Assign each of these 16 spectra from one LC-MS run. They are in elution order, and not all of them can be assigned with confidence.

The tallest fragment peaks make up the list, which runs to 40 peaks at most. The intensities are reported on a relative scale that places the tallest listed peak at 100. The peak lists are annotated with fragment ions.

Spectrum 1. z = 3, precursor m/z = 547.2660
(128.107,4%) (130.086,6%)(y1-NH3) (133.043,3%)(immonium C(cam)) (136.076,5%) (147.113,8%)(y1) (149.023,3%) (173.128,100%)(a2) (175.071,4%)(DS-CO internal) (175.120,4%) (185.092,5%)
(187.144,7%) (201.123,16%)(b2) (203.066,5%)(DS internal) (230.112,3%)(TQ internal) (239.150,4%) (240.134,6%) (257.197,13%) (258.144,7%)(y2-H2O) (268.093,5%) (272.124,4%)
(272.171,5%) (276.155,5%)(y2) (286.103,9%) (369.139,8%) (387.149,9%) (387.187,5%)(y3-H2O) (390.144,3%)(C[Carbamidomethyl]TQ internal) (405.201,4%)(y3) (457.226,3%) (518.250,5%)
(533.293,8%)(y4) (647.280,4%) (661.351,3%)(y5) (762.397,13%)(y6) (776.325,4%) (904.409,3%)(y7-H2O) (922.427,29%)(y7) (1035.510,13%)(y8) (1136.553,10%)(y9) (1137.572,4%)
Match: SLDSTTLC[Carbamidomethyl]TQKEEK [almost certain, 99%]
Chemical formula: C66H114N18O28S
Monoisotopic mass: 1638.7771 Da
Bonds covered: 10 of 13
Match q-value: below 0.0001
Organism: Schistosoma mansoni

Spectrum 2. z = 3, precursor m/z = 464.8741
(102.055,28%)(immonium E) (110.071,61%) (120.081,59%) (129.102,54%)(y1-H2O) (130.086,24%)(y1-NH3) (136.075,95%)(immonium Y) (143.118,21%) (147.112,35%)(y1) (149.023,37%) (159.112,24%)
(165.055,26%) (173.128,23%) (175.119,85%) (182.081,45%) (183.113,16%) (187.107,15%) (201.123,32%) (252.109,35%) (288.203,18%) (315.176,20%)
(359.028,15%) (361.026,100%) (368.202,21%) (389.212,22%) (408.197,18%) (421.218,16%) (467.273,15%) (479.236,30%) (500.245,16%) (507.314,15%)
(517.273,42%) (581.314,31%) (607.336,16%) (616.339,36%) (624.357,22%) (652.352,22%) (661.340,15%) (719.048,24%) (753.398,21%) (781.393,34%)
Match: DRGETYM[Oxidation]VYDK [about even, 60%]

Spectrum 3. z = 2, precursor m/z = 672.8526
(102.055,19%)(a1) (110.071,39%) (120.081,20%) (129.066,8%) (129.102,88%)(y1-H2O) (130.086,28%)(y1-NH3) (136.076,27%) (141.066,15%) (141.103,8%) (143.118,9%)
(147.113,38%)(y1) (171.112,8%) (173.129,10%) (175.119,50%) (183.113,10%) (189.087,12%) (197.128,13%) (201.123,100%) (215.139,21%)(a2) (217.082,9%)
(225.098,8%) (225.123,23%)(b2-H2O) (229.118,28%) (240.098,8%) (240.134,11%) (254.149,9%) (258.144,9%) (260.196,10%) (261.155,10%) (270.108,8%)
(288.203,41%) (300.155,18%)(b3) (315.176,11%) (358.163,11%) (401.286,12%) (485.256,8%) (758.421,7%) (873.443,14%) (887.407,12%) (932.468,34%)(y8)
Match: ELGLPTSEDQKK [highly likely, 90%]
Chemical formula: C57H97N15O22
Monoisotopic mass: 1343.6933 Da
Bonds covered: 3 of 11
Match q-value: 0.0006
Organism: Schistosoma mansoni

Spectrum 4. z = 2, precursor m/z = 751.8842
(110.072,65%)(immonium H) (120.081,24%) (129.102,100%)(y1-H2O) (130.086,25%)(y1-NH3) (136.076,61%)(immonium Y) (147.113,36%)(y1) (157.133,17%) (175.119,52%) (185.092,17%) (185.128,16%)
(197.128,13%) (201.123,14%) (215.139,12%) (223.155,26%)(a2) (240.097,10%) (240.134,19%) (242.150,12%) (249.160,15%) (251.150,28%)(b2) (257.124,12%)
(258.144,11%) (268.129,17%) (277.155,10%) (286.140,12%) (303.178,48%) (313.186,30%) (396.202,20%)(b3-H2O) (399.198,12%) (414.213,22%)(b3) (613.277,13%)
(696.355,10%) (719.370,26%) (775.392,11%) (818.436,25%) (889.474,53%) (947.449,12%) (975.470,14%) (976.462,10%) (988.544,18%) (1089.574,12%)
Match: HLYHLLYQQC[Carbamidomethyl]K [highly likely, 90%]
Chemical formula: C69H103N19O17S
Monoisotopic mass: 1501.7500 Da
Bonds covered: 3 of 10
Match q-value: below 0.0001

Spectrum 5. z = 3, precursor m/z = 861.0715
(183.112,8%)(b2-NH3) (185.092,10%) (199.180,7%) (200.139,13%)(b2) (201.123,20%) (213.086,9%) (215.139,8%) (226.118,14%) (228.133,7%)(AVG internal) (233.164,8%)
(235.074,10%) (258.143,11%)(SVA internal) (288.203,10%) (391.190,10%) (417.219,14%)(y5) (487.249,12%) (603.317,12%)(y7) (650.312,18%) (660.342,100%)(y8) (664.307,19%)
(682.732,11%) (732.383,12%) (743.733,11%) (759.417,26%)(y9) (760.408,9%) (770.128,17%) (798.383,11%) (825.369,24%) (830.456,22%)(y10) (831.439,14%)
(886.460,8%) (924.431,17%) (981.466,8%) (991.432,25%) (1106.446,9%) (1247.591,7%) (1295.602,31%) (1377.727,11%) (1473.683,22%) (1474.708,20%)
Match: AKEQLEEESVTSGESM[Oxidation]AVGSVAGGGR [about even, 60%]

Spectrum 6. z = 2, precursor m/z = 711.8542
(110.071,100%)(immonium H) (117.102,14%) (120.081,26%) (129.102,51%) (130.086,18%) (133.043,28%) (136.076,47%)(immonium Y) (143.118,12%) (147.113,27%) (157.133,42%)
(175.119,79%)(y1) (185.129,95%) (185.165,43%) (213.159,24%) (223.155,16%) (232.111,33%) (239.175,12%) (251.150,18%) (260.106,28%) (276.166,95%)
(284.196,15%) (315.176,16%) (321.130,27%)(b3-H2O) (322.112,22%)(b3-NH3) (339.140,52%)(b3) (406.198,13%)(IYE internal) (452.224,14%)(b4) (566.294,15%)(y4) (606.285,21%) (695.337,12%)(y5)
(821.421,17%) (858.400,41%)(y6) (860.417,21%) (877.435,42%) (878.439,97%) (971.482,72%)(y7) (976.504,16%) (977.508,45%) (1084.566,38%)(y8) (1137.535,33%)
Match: SNHLIYEIYDR [almost certain, 99%]
Chemical formula: C64H95N17O20
Monoisotopic mass: 1421.6939 Da
Bonds covered: 6 of 10
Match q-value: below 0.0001
Organism: Schistosoma mansoni

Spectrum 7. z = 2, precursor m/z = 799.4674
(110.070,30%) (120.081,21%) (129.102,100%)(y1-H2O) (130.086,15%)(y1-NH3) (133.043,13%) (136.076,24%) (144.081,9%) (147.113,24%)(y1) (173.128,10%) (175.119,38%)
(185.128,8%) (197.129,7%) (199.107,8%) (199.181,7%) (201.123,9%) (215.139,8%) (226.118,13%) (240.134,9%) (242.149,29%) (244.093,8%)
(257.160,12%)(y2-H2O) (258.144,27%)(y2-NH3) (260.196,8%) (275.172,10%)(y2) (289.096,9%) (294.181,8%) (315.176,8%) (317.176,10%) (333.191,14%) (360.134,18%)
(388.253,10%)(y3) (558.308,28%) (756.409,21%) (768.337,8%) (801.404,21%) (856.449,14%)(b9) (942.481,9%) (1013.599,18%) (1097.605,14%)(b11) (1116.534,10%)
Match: LKGSGNLDAIQIIQK [highly likely, 90%]
Chemical formula: C70H124N20O22
Monoisotopic mass: 1596.9199 Da
Bonds covered: 5 of 14
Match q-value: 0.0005
Organism: Schistosoma mansoni

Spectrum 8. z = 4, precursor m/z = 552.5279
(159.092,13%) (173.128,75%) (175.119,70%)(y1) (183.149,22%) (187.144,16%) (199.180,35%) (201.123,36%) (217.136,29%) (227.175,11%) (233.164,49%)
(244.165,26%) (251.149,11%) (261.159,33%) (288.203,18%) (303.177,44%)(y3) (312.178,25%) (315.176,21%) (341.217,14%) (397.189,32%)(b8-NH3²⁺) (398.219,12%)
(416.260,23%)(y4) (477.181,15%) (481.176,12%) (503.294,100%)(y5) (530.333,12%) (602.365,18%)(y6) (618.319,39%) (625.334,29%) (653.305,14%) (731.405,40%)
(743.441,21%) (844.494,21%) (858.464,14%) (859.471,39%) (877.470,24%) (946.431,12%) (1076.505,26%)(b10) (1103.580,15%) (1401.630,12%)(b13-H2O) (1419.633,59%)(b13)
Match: KYSSLSSGEHLDDVSVSIAGR [highly likely, 90%]
Chemical formula: C93H151N27O35
Monoisotopic mass: 2206.0866 Da
Bonds covered: 7 of 20
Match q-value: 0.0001
Organism: Schistosoma mansoni

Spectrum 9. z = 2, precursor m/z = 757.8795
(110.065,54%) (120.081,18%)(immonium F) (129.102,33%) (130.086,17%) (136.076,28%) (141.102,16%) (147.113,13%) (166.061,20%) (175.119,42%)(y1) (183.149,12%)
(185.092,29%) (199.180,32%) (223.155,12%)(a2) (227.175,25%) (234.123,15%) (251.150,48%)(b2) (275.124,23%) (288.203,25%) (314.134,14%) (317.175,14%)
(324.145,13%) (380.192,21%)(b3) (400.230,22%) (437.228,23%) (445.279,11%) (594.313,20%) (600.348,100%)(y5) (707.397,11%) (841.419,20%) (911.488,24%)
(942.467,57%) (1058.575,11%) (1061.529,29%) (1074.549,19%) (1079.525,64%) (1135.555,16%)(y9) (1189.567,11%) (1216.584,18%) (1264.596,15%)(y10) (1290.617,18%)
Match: LHEFC[Carbamidomethyl]LDPSLQR [highly likely, 90%]
Chemical formula: C66H103N19O20S
Monoisotopic mass: 1513.7347 Da
Bonds covered: 4 of 11
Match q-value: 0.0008
Organism: Schistosoma mansoni

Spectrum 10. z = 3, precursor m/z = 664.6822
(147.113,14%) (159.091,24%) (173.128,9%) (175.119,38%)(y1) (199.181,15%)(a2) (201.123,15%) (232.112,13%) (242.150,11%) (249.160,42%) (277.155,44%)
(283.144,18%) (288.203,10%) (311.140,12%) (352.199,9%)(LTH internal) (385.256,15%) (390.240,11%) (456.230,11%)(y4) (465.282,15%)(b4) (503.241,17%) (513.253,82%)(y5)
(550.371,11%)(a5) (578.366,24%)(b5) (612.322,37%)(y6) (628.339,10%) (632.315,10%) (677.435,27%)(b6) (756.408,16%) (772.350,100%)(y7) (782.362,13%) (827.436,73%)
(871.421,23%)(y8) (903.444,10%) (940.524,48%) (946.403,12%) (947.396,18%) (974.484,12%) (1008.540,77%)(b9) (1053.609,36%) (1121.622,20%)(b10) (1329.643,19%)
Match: LLTHLVSEDLVC[Carbamidomethyl]VGSGHR [almost certain, 99%]
Chemical formula: C85H142N26O27S
Monoisotopic mass: 1991.0258 Da
Bonds covered: 10 of 17
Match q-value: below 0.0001
Organism: Schistosoma mansoni

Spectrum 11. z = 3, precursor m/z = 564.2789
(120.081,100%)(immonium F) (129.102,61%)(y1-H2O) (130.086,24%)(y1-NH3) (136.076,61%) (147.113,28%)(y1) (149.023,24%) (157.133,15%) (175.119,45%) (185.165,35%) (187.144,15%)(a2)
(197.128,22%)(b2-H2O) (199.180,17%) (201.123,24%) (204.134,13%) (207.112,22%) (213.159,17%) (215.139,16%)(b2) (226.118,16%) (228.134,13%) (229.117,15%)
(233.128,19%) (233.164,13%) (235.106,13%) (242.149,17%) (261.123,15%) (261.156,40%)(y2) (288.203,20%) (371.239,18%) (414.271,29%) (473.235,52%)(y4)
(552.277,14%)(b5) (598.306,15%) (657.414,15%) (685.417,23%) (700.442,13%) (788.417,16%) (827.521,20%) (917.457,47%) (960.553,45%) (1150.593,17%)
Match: ITEHAFC[Carbamidomethyl]FVLPDNK [highly likely, 90%]
Chemical formula: C77H115N19O22S
Monoisotopic mass: 1689.8185 Da
Bonds covered: 5 of 13
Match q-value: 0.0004
Organism: Schistosoma mansoni

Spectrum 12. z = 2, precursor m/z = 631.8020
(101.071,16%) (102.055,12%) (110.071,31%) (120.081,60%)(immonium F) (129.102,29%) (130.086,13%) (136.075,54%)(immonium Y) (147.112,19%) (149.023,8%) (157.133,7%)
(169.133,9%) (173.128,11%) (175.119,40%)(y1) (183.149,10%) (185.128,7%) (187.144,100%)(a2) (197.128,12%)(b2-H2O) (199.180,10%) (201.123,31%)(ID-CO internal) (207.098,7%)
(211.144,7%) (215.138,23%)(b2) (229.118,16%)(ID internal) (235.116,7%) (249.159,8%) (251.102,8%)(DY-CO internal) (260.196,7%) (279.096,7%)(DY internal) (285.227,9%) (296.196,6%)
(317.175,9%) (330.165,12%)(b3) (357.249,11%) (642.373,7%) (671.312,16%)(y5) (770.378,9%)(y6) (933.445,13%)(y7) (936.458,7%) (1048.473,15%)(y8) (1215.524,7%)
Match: TIDYVFSFDR [highly likely, 90%]
Chemical formula: C59H83N13O18
Monoisotopic mass: 1261.5979 Da
Bonds covered: 5 of 9
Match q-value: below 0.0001
Organism: Schistosoma mansoni

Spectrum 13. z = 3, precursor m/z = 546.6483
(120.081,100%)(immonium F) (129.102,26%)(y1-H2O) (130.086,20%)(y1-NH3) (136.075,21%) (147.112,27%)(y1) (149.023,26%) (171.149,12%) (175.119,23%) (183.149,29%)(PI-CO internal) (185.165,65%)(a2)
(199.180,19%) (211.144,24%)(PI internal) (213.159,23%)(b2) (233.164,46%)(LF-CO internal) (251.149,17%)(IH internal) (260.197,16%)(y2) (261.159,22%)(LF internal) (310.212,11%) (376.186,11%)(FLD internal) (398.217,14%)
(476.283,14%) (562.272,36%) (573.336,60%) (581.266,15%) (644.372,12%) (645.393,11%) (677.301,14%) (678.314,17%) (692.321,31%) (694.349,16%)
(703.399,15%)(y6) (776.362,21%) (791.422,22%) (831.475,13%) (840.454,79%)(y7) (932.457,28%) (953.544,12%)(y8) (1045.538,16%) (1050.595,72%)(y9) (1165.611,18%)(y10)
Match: VLFLDPIHDNTLIK [almost certain, 99%]
Chemical formula: C77H124N18O21
Monoisotopic mass: 1636.9188 Da
Bonds covered: 8 of 13
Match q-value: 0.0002
Organism: Schistosoma mansoni

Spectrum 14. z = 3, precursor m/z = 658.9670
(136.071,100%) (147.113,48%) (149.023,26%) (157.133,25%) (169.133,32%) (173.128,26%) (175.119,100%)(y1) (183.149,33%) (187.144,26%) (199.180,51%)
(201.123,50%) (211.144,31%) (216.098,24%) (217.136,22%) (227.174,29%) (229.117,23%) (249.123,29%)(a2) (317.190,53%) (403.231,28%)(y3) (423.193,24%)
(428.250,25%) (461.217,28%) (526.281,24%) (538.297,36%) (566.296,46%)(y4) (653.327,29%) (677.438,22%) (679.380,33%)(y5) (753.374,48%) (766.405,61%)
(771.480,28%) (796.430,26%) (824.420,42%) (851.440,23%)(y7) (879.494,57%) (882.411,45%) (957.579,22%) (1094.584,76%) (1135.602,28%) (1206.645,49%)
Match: EFLDGHYFDGDLYLDR [highly likely, 90%]
Chemical formula: C91H123N21O29
Monoisotopic mass: 1973.8796 Da
Bonds covered: 5 of 15
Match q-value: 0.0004

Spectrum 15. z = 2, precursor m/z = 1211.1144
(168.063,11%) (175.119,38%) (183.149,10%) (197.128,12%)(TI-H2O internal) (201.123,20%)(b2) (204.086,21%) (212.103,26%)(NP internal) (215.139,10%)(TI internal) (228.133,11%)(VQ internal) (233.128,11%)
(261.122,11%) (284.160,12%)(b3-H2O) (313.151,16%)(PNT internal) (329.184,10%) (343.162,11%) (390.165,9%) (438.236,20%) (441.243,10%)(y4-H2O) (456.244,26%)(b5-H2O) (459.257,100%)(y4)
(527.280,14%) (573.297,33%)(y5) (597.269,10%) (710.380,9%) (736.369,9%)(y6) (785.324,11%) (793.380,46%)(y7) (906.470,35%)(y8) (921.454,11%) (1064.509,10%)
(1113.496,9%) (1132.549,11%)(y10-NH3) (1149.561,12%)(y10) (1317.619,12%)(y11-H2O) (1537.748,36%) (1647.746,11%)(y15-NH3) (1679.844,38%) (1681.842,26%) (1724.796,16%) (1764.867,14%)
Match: LSTATIAVQGSGWGWLGYNPNTK [highly likely, 90%]
Chemical formula: C110H165N29O33
Monoisotopic mass: 2420.2125 Da
Bonds covered: 7 of 22
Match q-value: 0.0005
Organism: Schistosoma mansoni

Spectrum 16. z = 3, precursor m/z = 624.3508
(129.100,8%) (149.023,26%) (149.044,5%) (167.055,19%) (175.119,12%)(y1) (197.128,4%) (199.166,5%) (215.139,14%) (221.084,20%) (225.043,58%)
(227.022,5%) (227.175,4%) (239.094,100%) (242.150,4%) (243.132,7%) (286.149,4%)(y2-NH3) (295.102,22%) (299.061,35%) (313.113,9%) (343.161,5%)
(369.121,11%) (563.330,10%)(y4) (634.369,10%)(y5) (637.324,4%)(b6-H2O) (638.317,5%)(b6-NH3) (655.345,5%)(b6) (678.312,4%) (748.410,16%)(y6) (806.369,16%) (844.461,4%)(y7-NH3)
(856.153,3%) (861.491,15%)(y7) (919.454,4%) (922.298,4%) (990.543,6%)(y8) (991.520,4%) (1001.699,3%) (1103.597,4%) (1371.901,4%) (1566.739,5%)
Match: QALLNDLLELNAFLQR [highly likely, 90%]
Chemical formula: C84H139N23O25
Monoisotopic mass: 1870.0312 Da
Bonds covered: 7 of 15
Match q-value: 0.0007

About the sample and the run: The sample derives from Schistosoma mansoni. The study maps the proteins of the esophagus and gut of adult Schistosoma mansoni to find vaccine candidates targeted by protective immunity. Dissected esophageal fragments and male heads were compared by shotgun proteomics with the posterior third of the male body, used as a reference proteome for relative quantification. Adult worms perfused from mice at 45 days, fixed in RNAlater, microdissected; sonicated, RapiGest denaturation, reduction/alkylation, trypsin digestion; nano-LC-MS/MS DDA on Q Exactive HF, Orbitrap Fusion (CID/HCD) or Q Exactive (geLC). Recorded for this sample: material: male head; time: adult, 45 days after mouse infection; sex: male. Proteolysis: trypsin.